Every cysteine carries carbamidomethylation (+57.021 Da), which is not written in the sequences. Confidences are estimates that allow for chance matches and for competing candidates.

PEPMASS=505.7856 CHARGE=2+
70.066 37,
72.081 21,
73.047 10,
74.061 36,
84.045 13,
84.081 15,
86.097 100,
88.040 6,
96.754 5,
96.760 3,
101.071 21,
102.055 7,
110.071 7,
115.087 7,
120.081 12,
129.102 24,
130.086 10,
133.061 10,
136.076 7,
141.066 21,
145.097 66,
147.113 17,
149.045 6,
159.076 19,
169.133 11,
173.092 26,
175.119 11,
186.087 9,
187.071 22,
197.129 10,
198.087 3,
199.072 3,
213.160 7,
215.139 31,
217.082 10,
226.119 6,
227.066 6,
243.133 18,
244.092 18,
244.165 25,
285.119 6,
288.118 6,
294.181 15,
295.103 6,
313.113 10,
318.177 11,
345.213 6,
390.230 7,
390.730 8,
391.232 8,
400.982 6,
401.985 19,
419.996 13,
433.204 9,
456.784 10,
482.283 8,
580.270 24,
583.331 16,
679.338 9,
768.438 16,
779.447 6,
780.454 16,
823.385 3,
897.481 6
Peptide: IEGLNVHTK, probability 0.90
Chemical formula: C44H75N13O14; Backbone bonds with an ion: 3 of 8; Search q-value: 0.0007; Source protein: inositol-polyphosphate 5-phosphatase (TRIADDRAFT_31282, B3S8V9); Protein positions: 86-94; Measured neutral mass: 1009.557 Da; Stretches of unproven order: G3-T8
Identified fragments:
72.081 → Imm-V
74.061 → Imm-T
84.045 → Imm-E-H2O
84.081 → Imm-K-NH3
86.097 → Imm-L/I
102.055 → Imm-E
110.071 → Imm-H
129.102 → y(1)-H2O
130.086 → y(1)-NH3
147.113 → y(1)
215.139 → a(2)
243.133 → b(2)
768.438 → y(7)
897.481 → y(8)
Likely co-fragmented peptide: TADQSETPVTGHIR, charge 3, m/z 504.59; its peaks: b(2) 173.092, y(1) 175.119, b(3) 288.118, y(4) 482.283, y(5) 583.331, y(7) 779.447

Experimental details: The sample comes from Trichoplax sp. H2. Recorded for this sample: material: whole animals. Enzymatic digestion was performed using trypsin. Fragmentation by HCD; spectra measured on Q Exactive.